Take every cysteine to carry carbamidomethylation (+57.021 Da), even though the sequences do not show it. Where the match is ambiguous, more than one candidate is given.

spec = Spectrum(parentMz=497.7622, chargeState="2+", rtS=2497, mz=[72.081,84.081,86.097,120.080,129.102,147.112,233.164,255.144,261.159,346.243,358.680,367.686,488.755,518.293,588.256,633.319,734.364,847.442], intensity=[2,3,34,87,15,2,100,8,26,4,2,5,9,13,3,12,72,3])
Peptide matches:
1. FLTDGDKAK 99%
Theoretical neutral mass: 993.5131 Da
Share of listed intensity explained: 97%
Backbone bonds with an ion: 6 of 8
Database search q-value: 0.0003
From protein: Translation initiation factor IF-3 (infC, Q88K26)
Residues: 121-129
Order not fixed by the main ion series: G5-D6, K7-A8
Peak labels: imm(K-NH3) (84.081), imm(L/I) (86.097), imm(F) (120.080), y1-H2O+ (129.102), y1+ (147.112), a2+ (233.164), b2+ (261.159), y3+ (346.243), y7-H2O++ (358.680), y7++ (367.686), prec-H2O++ (488.755), y5+ (518.293), y6+ (633.319), y7+ (734.364), y8+ (847.442)

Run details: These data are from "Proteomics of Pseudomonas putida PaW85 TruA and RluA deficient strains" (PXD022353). The material is from Pseudomonas putida KT2440. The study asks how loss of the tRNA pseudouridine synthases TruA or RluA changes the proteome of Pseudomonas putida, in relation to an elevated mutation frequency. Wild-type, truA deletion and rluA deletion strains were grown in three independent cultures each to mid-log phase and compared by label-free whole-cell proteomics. Experimental condition: strain: PaW85 (KT2440 isogenic); material: whole cells; genotype: truA deletion; medium: M9 glucose + casamino acids; time: mid-log phase. Protease: trypsin. For these measurements the instrument was LTQ Orbitrap XL.